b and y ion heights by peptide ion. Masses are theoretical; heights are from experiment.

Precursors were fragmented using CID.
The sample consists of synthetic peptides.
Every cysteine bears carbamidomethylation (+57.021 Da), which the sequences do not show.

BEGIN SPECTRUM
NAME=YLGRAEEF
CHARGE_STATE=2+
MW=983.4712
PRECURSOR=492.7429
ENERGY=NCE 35
Product m/z;int;Ion
166.0863;150;y1
277.1547;440;b2
295.1288;30;y2
334.1761;10;b3
345.6821;10;b6++
410.2034;300;b7++
411.2112;20;y7++
424.1714;10;y3
561.3143;30;b5
651.3097;10;y5
690.3569;270;b6
708.3311;999;y6
819.3995;370;b7
821.4152;60;y7
END SPECTRUM

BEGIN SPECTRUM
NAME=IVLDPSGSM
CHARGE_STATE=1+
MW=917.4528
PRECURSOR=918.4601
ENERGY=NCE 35
Product m/z;int;Ion
381.1439;10;y4
441.2708;30;b4
478.1966;999;y5
538.3235;20;b5
593.2236;380;y6
625.3555;70;b6
682.3770;160;b7
706.3076;280;y7
769.4091;699;b8
805.3760;20;y8
END SPECTRUM

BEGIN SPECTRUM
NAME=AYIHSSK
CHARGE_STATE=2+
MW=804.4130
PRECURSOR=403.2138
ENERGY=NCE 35
Product m/z;int;Ion
147.1128;20;y1
234.1448;41;y2
235.1077;336;b2
286.1635;133;y5++
321.1768;163;y3
348.1918;51;b3
367.6952;255;y6++
458.2358;428;y4
485.2507;82;b4
571.3198;999;y5
572.2827;163;b5
659.3148;41;b6
734.3832;51;y6
END SPECTRUM

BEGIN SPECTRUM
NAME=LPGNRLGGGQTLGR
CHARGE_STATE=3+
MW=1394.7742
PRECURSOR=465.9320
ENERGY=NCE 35
Product m/z;int;Ion
211.1441;26;b2
446.2722;51;y4
593.3260;461;y12++
641.8524;999;y13++
END SPECTRUM

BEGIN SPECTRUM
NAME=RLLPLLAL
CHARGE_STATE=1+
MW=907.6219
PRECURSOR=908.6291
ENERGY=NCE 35
Product m/z;int;Ion
270.1924;30;b2
316.2231;20;y3
383.2765;190;b3
429.3072;10;y4
480.3293;80;b4
526.3599;280;y5
593.4133;180;b5
639.4440;70;y6
706.4974;380;b6
752.5280;20;y7
777.5345;999;b7
END SPECTRUM

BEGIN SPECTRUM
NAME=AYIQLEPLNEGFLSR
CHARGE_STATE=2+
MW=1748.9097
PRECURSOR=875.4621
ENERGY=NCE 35
Product m/z;int;Ion
262.1510;10;y2
348.1918;30;b3
375.2350;30;y3
476.2504;40;b4
516.7773;10;y9++
522.3035;20;y4
579.3250;60;y5
589.3344;120;b5
701.8699;120;y12++
708.3675;40;y6
718.3770;370;b6
758.4119;70;y13++
822.4105;50;y7
928.5139;20;b8
935.4945;10;y8
1032.5472;999;y9
1042.5568;20;b9
1161.5898;360;y10
1171.5994;30;b10
1228.6208;20;b11
1274.6740;160;y11
1375.6892;30;b12
1402.7325;40;y12
1488.7733;20;b13
1575.8053;10;b14
END SPECTRUM